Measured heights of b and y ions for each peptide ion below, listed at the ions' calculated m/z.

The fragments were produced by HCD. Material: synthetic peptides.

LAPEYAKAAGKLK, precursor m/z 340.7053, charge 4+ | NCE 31
147.113 [999] "y1"; 185.128 [524] "b2"; 258.679 [137] "y5++"
260.197 [342] "y2"; 358.245 [176] "y7++"; 388.292 [56] "y3"
392.564 [766] "y11+++"; 393.763 [131] "y8++"; 445.313 [553] "y4"
475.295 [439] "y9++"; 516.350 [840] "y5"; 539.816 [413] "y10++"
587.388 [815] "y6"; 588.343 [161] "y11++"; 715.482 [252] "y7"
786.520 [239] "y8"; 915.493 [36] "b9"

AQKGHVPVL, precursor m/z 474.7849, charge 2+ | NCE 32
132.102 [129] "y1"; 200.103 [297] "b2"; 231.170 [157] "y2"
261.643 [29] "b5++"; 311.177 [182] "b6++"; 328.223 [654] "y3"
359.703 [363] "b7++"; 375.237 [21] "y7++"; 385.219 [35] "b4"
409.238 [145] "b8++"; 427.292 [60] "y4"; 439.266 [39] "y8++"
522.278 [304] "b5"; 621.347 [999] "b6"; 718.399 [71] "b7"
749.467 [213] "y7"; 817.468 [84] "b8"

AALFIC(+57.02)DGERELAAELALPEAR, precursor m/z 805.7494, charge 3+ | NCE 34
143.081 [238] "b2"; 175.119 [634] "y1"; 246.156 [423] "y2"
256.166 [642] "b3"; 403.234 [374] "b4"; 472.251 [882] "y4"
585.336 [484] "y5"; 631.795 [290] "b11++"; 656.373 [999] "y6"
676.349 [154] "b6"; 688.337 [320] "b12++"; 723.856 [335] "b13++"
759.375 [161] "b14++"; 769.457 [482] "y7"; 812.936 [548] "y15++"
898.499 [432] "y8"; 950.465 [959] "y17++"; 969.536 [380] "y9"
1007.007 [628] "y18++"; 1080.541 [550] "y19++"

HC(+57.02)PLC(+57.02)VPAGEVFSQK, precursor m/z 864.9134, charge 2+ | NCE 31
147.113 [52] "y1"; 275.171 [35] "y2"; 298.097 [999] "b2"
362.203 [100] "y3"; 508.234 [31] "b4"; 509.272 [97] "y4"
608.340 [57] "y5"; 668.264 [47] "b5"; 767.333 [129] "b6"
794.404 [48] "y7"; 796.384 [25] "y14++"; 962.494 [312] "y9"
1061.563 [55] "y10"; 1121.487 [44] "b10"; 1220.555 [29] "b11"
1431.730 [122] "y13"

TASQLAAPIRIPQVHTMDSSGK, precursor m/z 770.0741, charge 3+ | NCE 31
147.113 [159] "y1"; 173.092 [396] "b2"; 260.124 [91] "b3"
291.166 [47] "y3"; 378.198 [122] "y4"; 388.183 [102] "b4"
431.690 [44] "y8++"; 493.225 [54] "y5"; 501.267 [122] "b5"
593.780 [44] "y11++"; 725.313 [109] "y7"; 728.372 [55] "y13++"
784.914 [41] "y14++"; 833.441 [607] "y15++"; 862.372 [89] "y8"
868.959 [485] "y16++"; 904.478 [999] "y17++"; 961.020 [540] "y18++"
1025.049 [99] "y19++"; 1068.565 [222] "y20++"; 1186.552 [60] "y11"

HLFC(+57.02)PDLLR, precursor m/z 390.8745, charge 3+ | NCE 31
175.119 [579] "y1"; 251.150 [999] "b2"; 288.203 [398] "y2"
307.187 [108] "y5++"; 398.219 [381] "b3"; 401.287 [698] "y3"
516.314 [483] "y4"; 558.249 [257] "b4"; 613.367 [699] "y5"

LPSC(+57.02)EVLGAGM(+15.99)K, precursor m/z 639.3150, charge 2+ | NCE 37
147.113 [335] "y1"; 211.144 [432] "b2"; 294.148 [203] "y2"
298.176 [160] "b3"; 351.170 [385] "y3"; 422.207 [238] "y4"
479.228 [999] "y5"; 490.731 [65] "y9++"; 582.773 [441] "y11++"
587.249 [160] "b5"; 592.312 [679] "y6"; 686.318 [341] "b6"
691.381 [381] "y7"; 799.402 [53] "b7"; 820.423 [236] "y8"
856.423 [48] "b8"; 980.454 [324] "y9"; 1067.486 [565] "y10"
1164.539 [95] "y11"

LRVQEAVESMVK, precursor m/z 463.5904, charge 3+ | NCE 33
147.113 [999] "y1"; 246.181 [319] "y2"; 249.163 [70] "b4++"
270.192 [154] "b2"; 313.685 [69] "b5++"; 349.203 [66] "b6++"
369.261 [90] "b3"; 377.222 [75] "y3"; 497.319 [380] "b4"
593.296 [606] "y5"; 626.362 [787] "b5"; 692.365 [436] "y6"
697.399 [605] "b6"; 763.402 [94] "y7"; 796.468 [76] "b7"

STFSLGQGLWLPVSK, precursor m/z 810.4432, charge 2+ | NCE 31
147.113 [25] "y1"; 189.087 [94] "b2"; 234.145 [231] "y2"
333.213 [36] "y3"; 336.155 [45] "b3"; 423.187 [69] "b4"
430.266 [999] "y4"; 536.271 [14] "b5"; 543.350 [177] "y5"
593.293 [10] "b6"; 721.352 [7] "b7"; 729.429 [102] "y6"
778.373 [12] "b8"; 842.513 [27] "y7"; 891.457 [9] "b9"
899.535 [147] "y8"; 1027.594 [39] "y9"; 1077.536 [10] "b10"
1084.615 [252] "y10"; 1190.620 [18] "b11"; 1197.699 [50] "y11"
1284.731 [60] "y12"; 1431.799 [14] "y13"

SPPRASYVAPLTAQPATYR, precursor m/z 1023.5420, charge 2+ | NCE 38
175.119 [999] "y1"; 185.092 [365] "b2"; 338.182 [100] "y2"
438.246 [121] "b4"; 465.246 [85] "b9++"; 509.283 [72] "b5"
607.320 [471] "y5"; 759.378 [97] "b7"; 858.447 [355] "b8"
929.484 [827] "b9"; 931.500 [323] "y17++"; 980.026 [251] "y18++"
1117.600 [820] "y10"; 1139.621 [92] "b11"; 1188.637 [703] "y11"
1287.706 [252] "y12"; 1311.706 [127] "b13"; 1439.764 [373] "b14"
1450.769 [101] "y13"; 1537.801 [101] "y14"; 1608.838 [111] "y15"

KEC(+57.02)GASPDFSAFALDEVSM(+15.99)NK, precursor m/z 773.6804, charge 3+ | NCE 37
131.081 [90] "y2++"; 147.113 [255] "y1"; 258.145 [131] "b2"
261.156 [662] "y2"; 408.191 [424] "y3"; 418.175 [80] "b3"
495.223 [999] "y4"; 496.711 [114] "b9++"; 540.227 [230] "b10++"
546.234 [329] "b5"; 575.745 [70] "b11++"; 594.292 [396] "y5"
633.266 [701] "b6"; 723.334 [259] "y6"; 838.361 [587] "y7"
845.346 [918] "b8"; 951.433 [370] "y18++"; 951.445 [370] "y8"
992.414 [206] "b9"; 1022.482 [248] "y9"; 1079.446 [144] "b10"
1150.483 [584] "b11"; 1169.551 [119] "y10"

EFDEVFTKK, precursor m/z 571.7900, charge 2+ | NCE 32
147.113 [343] "y1"; 275.208 [310] "y2"; 277.118 [94] "b2"
311.700 [26] "y5++"; 376.255 [338] "y3"; 392.145 [79] "b3"
433.735 [190] "y7++"; 507.269 [168] "y8++"; 521.188 [67] "b4"
523.324 [779] "y4"; 620.256 [19] "b5"; 622.392 [512] "y5"
751.435 [345] "y6"; 866.462 [999] "y7"; 996.467 [41] "b8"
1013.530 [78] "y8"

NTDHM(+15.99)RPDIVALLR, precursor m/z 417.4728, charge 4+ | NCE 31
175.119 [345] "y1"; 201.147 [29] "y3++"; 216.098 [49] "b2"
236.666 [17] "y4++"; 288.203 [476] "y2"; 386.164 [65] "b6++"
401.287 [448] "y3"; 468.184 [17] "b4"; 472.324 [964] "y4"
492.204 [999] "b8++"; 548.746 [296] "b9++"; 571.393 [55] "y5"
598.280 [88] "b10++"; 600.350 [16] "y10++"; 633.798 [30] "b11++"
668.880 [16] "y11++"; 684.477 [14] "y6"; 983.400 [15] "b8"